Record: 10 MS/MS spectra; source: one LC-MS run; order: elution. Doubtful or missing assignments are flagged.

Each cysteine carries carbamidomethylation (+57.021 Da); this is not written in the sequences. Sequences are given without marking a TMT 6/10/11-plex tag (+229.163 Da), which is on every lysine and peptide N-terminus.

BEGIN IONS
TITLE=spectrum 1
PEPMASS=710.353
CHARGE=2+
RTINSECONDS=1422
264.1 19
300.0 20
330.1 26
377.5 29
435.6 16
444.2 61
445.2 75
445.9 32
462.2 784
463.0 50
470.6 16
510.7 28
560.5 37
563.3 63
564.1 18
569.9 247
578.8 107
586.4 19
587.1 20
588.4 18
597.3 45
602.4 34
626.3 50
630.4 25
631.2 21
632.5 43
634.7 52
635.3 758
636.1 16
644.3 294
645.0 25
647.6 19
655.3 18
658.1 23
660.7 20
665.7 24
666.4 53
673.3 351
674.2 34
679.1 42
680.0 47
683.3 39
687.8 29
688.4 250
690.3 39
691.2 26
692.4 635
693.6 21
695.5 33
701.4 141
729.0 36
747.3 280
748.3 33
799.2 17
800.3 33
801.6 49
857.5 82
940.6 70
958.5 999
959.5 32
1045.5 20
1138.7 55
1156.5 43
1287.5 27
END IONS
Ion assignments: {"264.1": "y_2", "444.2": "y_4-18", "445.2": "y_4-17", "462.2": "y_4", "563.3": "y_5", "564.1": "y_5 M+1", "655.3": "b_5-18", "673.3": "b_5", "674.2": "b_5 M+1", "701.4": "precursor-18^2+", "747.3": "y_7", "748.3": "y_7 M+1", "857.5": "b_7", "940.6": "b_8-18", "958.5": "b_8", "959.5": "b_8 M+1", "1138.7": "b_10-18", "1156.5": "b_10"}
Candidates, best first:
1) GLEGSPSTPTMN (confident, 99%)
Elemental formula: C56[13C]4H99N14[15N]O22S | Matched intensity: 47% | Bond coverage: 4 of 11 | Specificity: one end was not made by the enzyme | Order not shown by the fragments: G1-S5, P6-S7, P9-T10, M11-N12

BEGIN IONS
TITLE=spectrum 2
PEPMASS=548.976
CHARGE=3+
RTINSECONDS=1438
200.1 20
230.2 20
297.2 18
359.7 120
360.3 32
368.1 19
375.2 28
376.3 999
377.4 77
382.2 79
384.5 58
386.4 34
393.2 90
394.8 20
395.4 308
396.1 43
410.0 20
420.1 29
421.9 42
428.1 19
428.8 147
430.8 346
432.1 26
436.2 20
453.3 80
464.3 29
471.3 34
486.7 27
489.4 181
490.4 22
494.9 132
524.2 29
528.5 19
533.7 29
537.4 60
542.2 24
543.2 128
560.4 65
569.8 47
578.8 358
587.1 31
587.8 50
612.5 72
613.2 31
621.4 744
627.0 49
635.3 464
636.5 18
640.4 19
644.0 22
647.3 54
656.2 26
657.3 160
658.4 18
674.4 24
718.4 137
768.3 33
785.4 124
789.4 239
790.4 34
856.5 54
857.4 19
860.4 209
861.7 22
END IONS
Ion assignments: {"359.7": "b_5^2+", "376.3": "y_1", "377.4": "y_1 M+1", "393.2": "y_5^2+", "395.4": "b_6^2+", "428.8": "y_6^2+", "430.8": "b_7^2+", "464.3": "y_7^2+", "489.4": "y_2", "490.4": "y_2 M+1", "494.9": "b_8^2+", "560.4": "y_3", "578.8": "b_10^2+", "635.3": "b_11^2+", "647.3": "b_4", "657.3": "y_4", "658.4": "y_4 M+1", "718.4": "b_5", "785.4": "y_5", "789.4": "b_6", "790.4": "b_6 M+1", "856.5": "y_6", "857.4": "y_6 M+1", "860.4": "b_7"}
Candidates, best first:
1) MATNAAAQN(-17.03)AIK (likely, 70%)
2) none of these (unlikely, 30%)

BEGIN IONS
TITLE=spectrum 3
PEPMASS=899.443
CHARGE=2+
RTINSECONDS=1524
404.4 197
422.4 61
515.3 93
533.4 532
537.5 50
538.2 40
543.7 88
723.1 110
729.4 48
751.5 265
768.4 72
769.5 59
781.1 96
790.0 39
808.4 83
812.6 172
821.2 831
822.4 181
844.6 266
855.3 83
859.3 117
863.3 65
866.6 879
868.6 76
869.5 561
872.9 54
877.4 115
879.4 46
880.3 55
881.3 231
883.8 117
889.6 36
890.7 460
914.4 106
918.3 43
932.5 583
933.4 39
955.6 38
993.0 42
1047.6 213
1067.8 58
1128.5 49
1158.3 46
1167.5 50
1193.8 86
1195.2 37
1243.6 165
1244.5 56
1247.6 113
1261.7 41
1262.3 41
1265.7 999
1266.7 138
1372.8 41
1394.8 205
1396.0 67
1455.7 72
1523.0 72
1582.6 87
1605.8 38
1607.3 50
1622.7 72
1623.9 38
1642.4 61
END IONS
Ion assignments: {"404.4": "y_4", "533.4": "y_5", "751.5": "b_5", "866.6": "b_6", "890.7": "precursor-18^2+", "932.5": "y_9", "933.4": "y_9 M+1", "1047.6": "y_10", "1265.7": "b_10", "1266.7": "b_10 M+1", "1394.8": "b_11", "1455.7": "y_14", "1605.8": "b_14-18"}
Candidates, best first:
1) LLSGEDVGQDEGATR with a sodium ion in place of a proton (+21.982 Da); the site is not settled (probable, 90%)

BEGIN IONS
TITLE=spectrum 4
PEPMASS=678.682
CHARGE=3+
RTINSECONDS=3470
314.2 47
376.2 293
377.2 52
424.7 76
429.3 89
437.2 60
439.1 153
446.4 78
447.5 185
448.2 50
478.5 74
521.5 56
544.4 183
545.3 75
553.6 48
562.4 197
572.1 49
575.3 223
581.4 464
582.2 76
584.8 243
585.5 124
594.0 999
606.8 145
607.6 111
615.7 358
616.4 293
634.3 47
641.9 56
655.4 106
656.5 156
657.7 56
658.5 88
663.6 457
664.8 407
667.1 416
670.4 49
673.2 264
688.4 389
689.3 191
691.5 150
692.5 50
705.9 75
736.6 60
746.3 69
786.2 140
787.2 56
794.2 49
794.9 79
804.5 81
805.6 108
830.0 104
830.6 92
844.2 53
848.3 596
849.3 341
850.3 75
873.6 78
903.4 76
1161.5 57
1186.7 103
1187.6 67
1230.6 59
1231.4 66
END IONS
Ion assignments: {"376.2": "y_1", "377.2": "y_1 M+1", "429.3": "y_2-18", "437.2": "y_6^2+", "447.5": "y_2", "544.4": "y_3-18", "562.4": "y_3", "575.3": "b_3", "581.4": "b_8^2+", "584.8": "y_9-18^2+", "594.0": "y_9^2+", "606.8": "b_9-18^2+", "615.7": "b_9^2+", "663.6": "b_10-18^2+", "670.4": "b_4-18", "688.4": "b_4", "689.3": "b_4 M+1", "691.5": "y_4", "692.5": "y_4 M+1", "804.5": "y_5", "830.0": "b_13^2+", "848.3": "b_5", "849.3": "b_5 M+1", "873.6": "y_6", "1161.5": "b_8", "1186.7": "y_9", "1187.6": "y_9 M+1", "1230.6": "b_9"}
Candidates, best first:
1) DVMICPDTS(-18.01)LEDAK (likely, 75%)
2) DVMICPDTSLE(-18.01)DAK (unlikely, 5%)
3) DVMICPDT(-18.01)SLEDAK (unlikely, 5%)
4) none of these (unlikely, 15%)
The site of the modification is ambiguous.

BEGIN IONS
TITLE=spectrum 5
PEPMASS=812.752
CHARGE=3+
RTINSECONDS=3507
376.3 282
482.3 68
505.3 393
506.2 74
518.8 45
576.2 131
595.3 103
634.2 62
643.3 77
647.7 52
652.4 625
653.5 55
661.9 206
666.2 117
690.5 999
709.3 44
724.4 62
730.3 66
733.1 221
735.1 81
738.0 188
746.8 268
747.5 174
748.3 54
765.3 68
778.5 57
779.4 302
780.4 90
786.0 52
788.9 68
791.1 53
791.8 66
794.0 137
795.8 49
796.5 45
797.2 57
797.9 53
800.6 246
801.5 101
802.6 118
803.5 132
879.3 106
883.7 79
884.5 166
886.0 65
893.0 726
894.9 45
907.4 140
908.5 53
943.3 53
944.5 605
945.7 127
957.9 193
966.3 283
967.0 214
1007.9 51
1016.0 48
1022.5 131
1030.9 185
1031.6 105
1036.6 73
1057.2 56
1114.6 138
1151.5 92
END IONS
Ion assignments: {"376.3": "y_1", "482.3": "b_2", "505.3": "y_2", "506.2": "y_2 M+1", "518.8": "b_7^2+", "576.2": "b_8^2+", "595.3": "b_3", "643.3": "y_9^2+", "652.4": "y_3", "653.5": "y_3 M+1", "661.9": "b_10^2+", "666.2": "b_4", "690.5": "b_11^2+", "738.0": "b_12-18^2+", "746.8": "b_12^2+", "765.3": "y_11^2+", "779.4": "b_5", "780.4": "b_5 M+1", "802.6": "b_13-18^2+", "886.0": "y_13^2+", "893.0": "b_14^2+", "907.4": "b_6", "908.5": "b_6 M+1", "944.5": "y_5", "966.3": "b_15^2+", "1022.5": "b_16-17^2+ or b_16-18^2+", "1030.9": "b_16^2+", "1036.6": "b_7", "1114.6": "y_7", "1151.5": "b_8"}
Candidates, best first:
1) HDIAIQEN(+0.98)GNGLEYFEK (probable, 95%)
2) HDIAIQENGN(+0.98)GLEYFEK (unlikely, 5%)
The site of the modification is ambiguous.
Elemental formula: C103[13C]8H168N24[15N]2O35 | Matched intensity: 68% | Bond coverage: 13 of 16 | Order not shown by the fragments: H1-D2, G9-N10, E13-Y14

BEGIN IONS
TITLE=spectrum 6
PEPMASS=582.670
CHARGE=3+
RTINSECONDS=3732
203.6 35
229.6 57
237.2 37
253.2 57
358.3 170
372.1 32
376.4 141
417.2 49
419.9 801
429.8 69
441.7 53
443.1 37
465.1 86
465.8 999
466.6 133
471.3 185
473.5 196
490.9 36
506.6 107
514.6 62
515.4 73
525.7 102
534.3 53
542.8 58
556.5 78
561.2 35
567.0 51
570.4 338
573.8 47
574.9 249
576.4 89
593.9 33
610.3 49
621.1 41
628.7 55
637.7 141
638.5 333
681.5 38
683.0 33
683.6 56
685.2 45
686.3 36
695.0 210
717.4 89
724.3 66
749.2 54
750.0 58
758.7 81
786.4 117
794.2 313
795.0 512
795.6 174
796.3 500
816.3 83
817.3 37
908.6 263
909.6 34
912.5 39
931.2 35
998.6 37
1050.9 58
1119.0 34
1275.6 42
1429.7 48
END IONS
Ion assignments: -
Candidates, best first: unknown

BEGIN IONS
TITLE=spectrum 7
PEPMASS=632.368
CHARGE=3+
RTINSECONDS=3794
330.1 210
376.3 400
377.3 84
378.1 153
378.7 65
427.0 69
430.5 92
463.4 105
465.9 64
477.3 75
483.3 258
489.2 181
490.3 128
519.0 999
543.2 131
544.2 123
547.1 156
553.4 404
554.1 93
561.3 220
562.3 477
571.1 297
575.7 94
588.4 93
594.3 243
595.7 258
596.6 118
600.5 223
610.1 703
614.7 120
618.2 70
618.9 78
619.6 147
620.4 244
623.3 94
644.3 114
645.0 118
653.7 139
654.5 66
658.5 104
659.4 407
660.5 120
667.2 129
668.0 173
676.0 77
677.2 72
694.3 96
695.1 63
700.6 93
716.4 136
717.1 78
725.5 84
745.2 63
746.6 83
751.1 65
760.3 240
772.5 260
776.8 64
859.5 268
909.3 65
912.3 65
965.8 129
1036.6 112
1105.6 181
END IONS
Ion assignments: {"376.3": "y_1", "377.3": "y_1 M+1", "430.5": "y_6^2+", "463.4": "y_2", "465.9": "y_7^2+", "483.3": "b_7^2+", "519.0": "b_8^2+", "553.4": "b_9-18^2+", "561.3": "b_3", "562.3": "y_3 or b_9^2+", "571.1": "y_9^2+", "610.1": "b_10-18^2+", "618.9": "b_10^2+", "619.6": "y_10^2+", "658.5": "b_11-18^2+ or b_4", "659.4": "y_4", "660.5": "y_4 M+1", "717.1": "b_12^2+", "772.5": "y_5", "859.5": "y_6", "1036.6": "b_8", "1105.6": "b_9-18"}
Candidates, best first:
1) TETPPPLASLN(-17.03)VSK (likely, 70%)
2) none of these (unlikely, 30%)

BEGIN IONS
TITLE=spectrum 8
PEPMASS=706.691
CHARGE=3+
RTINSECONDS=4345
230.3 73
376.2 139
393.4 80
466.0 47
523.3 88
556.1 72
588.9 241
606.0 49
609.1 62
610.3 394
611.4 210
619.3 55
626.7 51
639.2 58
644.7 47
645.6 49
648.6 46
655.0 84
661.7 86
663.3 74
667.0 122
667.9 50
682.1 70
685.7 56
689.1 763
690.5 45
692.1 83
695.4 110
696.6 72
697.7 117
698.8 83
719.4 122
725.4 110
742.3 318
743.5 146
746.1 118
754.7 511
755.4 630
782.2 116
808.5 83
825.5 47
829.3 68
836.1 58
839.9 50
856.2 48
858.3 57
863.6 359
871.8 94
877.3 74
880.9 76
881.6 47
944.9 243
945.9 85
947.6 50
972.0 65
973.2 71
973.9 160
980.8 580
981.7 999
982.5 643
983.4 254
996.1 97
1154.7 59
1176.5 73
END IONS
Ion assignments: {"376.2": "y_1", "393.4": "b_1", "523.3": "y_2", "556.1": "b_2", "588.9": "y_8^2+", "610.3": "y_3", "611.4": "y_3 M+1", "645.6": "y_9^2+", "689.1": "y_10^2+", "742.3": "b_4", "743.5": "b_4 M+1", "754.7": "b_11^2+", "782.2": "y_12^2+", "829.3": "b_5", "863.6": "y_13^2+", "871.8": "b_13^2+", "1176.5": "y_8"}
Candidates, best first:
1) YYGESLPFGQDSFK, carrying a sodium ion in place of a proton (+21.982 Da) at an undetermined site (probable, 90%)

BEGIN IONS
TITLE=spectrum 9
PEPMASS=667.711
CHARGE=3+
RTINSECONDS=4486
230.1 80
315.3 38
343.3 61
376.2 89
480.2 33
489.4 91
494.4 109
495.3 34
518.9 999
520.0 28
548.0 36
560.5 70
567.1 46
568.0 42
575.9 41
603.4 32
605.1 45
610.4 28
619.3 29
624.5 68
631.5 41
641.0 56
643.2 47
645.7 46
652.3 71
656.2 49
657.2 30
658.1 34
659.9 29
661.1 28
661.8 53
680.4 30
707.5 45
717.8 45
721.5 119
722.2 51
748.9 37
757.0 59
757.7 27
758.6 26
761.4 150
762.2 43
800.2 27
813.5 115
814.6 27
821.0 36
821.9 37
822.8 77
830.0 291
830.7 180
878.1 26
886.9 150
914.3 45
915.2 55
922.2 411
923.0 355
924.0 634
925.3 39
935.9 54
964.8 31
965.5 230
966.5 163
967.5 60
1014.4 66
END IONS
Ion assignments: {"315.3": "a_1", "343.3": "b_1", "376.2": "y_1", "480.2": "b_2", "489.4": "y_2", "494.4": "b_7^2+", "560.5": "y_3", "680.4": "b_4", "721.5": "b_10^2+", "757.0": "b_11^2+", "761.4": "y_11^2+", "813.5": "b_12^2+", "830.0": "y_12^2+"}
Candidates, best first:
1) LHSLLGDYYQAIK with a sodium ion in place of a proton (+21.982 Da); the site is not settled (probable, 90%)

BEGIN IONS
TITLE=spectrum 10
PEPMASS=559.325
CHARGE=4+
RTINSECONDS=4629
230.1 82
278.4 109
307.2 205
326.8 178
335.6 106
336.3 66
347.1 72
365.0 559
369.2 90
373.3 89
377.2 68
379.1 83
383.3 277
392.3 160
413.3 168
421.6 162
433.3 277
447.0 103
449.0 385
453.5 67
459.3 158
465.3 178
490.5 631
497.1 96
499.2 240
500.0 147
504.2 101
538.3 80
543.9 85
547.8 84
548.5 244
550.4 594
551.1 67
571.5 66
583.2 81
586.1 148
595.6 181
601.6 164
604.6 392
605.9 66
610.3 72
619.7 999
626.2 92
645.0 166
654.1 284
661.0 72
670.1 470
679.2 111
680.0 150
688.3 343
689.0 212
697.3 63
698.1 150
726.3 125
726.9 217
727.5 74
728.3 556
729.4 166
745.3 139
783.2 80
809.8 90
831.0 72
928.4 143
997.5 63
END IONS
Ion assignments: {"307.2": "y_4^2+", "335.6": "b_4^2+", "365.0": "y_5^2+", "392.3": "b_5^2+", "433.3": "y_2", "449.0": "b_6^2+", "499.2": "b_7^2+", "547.8": "b_8^2+", "583.2": "b_3", "604.6": "b_9^2+", "610.3": "y_10-18^2+", "619.7": "y_10^2+", "626.2": "y_16^3+", "645.0": "b_10-18^2+", "654.1": "b_10^2+", "661.0": "y_11-18^2+", "670.1": "y_11^2+", "688.3": "b_11-18^2+", "697.3": "b_11^2+", "726.9": "y_12^2+", "728.3": "y_5", "729.4": "y_5 M+1", "783.2": "y_13^2+ or b_5", "928.4": "y_7", "997.5": "b_7"}
Candidates, best first:
1) ESHSILTPLVSLDT(-18.01)PGK (likely, 75%)
2) ESHSILTPLVSLD(-18.01)TPGK (unlikely, 5%)
3) none of these (unlikely, 20%)
The site of the modification is ambiguous.

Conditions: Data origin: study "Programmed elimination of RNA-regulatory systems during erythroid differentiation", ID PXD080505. Species in the dataset: Homo sapiens and Mus musculus. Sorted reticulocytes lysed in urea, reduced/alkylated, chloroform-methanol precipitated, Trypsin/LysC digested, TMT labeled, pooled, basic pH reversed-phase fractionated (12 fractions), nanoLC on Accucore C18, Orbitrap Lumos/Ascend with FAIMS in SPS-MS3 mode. Sample conditions: material: sorted blood reticulocytes; method: TMT multiplexed, SPS-MS3 with FAIMS; fraction: BPRP fraction 09. The enzyme used for digestion was trypsin. Peptide fragmentation: CID. Fragment tolerance: 0.5 m/z.